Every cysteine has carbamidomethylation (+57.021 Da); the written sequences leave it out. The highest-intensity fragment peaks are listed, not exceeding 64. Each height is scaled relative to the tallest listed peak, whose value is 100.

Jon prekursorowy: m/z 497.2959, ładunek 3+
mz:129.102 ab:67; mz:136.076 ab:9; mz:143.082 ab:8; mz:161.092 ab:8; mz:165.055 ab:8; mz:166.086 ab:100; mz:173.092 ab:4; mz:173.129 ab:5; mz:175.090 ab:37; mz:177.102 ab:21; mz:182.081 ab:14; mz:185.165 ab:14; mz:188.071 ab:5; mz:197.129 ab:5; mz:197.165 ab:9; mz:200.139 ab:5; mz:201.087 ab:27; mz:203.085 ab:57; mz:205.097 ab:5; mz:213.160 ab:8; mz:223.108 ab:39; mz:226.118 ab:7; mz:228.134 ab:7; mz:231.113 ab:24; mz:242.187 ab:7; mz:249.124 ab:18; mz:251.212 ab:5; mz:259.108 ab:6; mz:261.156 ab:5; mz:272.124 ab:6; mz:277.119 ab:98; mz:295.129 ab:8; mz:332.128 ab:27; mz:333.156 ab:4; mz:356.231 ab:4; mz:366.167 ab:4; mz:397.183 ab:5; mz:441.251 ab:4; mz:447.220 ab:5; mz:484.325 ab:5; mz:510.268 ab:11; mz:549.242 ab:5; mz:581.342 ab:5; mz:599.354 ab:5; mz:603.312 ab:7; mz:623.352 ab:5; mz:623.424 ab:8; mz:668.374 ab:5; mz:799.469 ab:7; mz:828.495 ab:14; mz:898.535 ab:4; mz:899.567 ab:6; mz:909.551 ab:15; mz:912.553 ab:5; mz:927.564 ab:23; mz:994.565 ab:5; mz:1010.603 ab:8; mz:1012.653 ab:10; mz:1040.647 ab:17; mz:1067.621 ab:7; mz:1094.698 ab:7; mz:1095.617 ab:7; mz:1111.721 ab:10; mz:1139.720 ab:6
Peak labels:
166.086 → y1
223.108 → y2
242.187 → b2
356.231 → b3
484.325 → b4
599.354 → b5
828.495 → b7
927.564 → b8
1040.647 → b9
1139.720 → b10
205.097 → y2-H2O
333.156 → y3-H2O
581.342 → b5-H2O
909.551 → b8-H2O
899.567 → a8
1012.653 → a9
1111.721 → a10
What it could be: {"KINKDTKVIVQGF": 0.99}
PTMs: none
Chemical formula: C68H116N18O19
Calculated mass: 1488.8664 Da
Error: -0.4 ppm
Bonds covered: 10 of 12
From protein: Succinate--CoA ligase [ADP/GDP-forming] subunit alpha, mitochondrial (sucl-1, P53596)
Position in protein: 29-41
Taxon: Caenorhabditis elegans
Order not fixed by the main ion series: K1-I2, T6-K7

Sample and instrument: The sample comes from Caenorhabditis elegans. Experimental condition: strain: syp-4::ha(ie29); gfp::cosa-1(meIs8); genotype: HA-tagged SYP-4, GFP-tagged COSA-1; material: meiotic nuclei from germline; time: young adult (48 hours after L1); medium: peptone-enriched nematode growth medium with E. coli OP50; treatment: bait: anti-HA antibody (SYP-4::HA); extract: anti-HA immunoprecipitation, in-gel digestion. Proteins were digested with chymotrypsin.